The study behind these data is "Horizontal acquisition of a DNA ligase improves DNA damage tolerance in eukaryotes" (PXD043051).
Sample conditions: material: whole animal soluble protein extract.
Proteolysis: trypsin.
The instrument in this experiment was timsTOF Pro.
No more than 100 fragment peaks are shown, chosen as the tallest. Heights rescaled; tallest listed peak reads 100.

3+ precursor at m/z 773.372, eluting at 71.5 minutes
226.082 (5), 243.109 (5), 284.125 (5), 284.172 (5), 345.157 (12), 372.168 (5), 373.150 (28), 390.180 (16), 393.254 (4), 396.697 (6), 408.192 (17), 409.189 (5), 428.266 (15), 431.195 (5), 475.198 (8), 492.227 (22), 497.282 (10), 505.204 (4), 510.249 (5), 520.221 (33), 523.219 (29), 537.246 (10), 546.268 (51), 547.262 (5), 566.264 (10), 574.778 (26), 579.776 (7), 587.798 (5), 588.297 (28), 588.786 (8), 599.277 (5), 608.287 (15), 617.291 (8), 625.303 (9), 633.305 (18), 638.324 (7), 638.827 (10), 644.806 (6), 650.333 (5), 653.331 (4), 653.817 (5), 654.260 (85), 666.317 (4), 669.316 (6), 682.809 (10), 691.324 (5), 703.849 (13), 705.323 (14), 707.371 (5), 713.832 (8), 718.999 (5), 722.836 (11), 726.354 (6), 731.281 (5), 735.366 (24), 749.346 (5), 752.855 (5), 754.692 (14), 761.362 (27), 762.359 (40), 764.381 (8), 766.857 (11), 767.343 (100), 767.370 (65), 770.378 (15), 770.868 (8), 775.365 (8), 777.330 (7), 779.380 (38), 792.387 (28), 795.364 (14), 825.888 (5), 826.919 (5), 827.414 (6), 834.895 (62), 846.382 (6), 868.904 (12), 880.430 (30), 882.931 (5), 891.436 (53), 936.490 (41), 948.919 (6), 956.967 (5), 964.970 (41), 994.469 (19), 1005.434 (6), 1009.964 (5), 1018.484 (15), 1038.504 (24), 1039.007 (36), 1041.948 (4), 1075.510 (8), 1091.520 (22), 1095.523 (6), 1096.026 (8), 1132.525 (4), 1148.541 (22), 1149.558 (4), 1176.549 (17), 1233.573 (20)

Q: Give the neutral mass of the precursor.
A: That works out to 2317.094 Da: (m/z − 1.00728) × 3.

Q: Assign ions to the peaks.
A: y2 +HK at 284.172 | y4 +NV at 497.282 | y6 +ND at 726.354 | y8 +PL at 936.490 | y10^2 +TH at 587.798 | y11^2 +T at 638.324 | y12^2 +M at 703.849 | y13^2 +D at 761.362 | y14^2 +F at 834.895 | y15^2 +L at 891.436 | y16^2 +F at 964.970 | y17^2 +F at 1038.504 | y18^2 +N at 1095.523 | b2 +QN at 243.109 | b3 +F at 390.180 | b4 +F at 537.246 | b5 +L at 650.333 | y13-17^2 at 752.855 | y14-18^2 at 825.888 | y15-17^2 at 882.931 | b2-17 at 226.082 | b3-18 at 372.168 | b3-17 at 373.150 | b4-17 at 520.221 | b5-17 at 633.305 | b6-18 at 779.380 | b11-18^2 at 682.809 | p-18^3 at 767.370 | int NFF at 409.189 | y11^2 M+1 at 638.827 | y17^2 M+1 at 1039.007 | y18^2 M+1 at 1096.026

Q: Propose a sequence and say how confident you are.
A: QNFFLFDMTTHPLNDNVHK
Probability correct: 0.99